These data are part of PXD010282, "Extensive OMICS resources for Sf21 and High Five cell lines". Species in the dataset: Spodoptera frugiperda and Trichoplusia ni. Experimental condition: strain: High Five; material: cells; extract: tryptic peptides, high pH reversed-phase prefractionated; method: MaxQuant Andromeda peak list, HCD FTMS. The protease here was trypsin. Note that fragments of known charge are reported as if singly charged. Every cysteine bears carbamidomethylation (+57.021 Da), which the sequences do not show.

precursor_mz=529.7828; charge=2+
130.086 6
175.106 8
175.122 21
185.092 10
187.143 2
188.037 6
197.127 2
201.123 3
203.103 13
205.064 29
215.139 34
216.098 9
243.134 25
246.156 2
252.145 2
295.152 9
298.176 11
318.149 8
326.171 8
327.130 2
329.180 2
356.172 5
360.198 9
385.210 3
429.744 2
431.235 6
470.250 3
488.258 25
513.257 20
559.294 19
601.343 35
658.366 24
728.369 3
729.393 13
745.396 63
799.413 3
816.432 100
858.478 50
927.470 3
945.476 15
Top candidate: LESQLQNAR
Chance of being right: 0.99
Could also be: none found
Calculated monoisotopic mass: 1057.5516 Da
Error: -0.5 ppm
Explained intensity: 49%
Cleavages seen: 8 of 8
Source protein: Huntington interacting protein related 1 isoform X1 (LOC113501983, A0A7E5WEL9)
Position in protein: 389-397
Species: Trichoplusia ni
Observed mass: 1057.551 Da
Residues the ladder does not order: none
Annotated peaks:
| m/z | ion |
|---|---|
| 175.122 | y1 |
| 246.156 | y2 |
| 360.198 | y3 |
| 488.258 | y4 |
| 601.343 | y5 |
| 729.393 | y6 |
| 816.432 | y7 |
| 945.476 | y8 |
| 243.134 | b2 |
| 470.250 | y4-H2O |
| 799.413 | y7-NH3 |
| 927.470 | y8-H2O |
| 215.139 | a2 |
| 216.098 | internal SQ |
| 329.180 | internal SQL |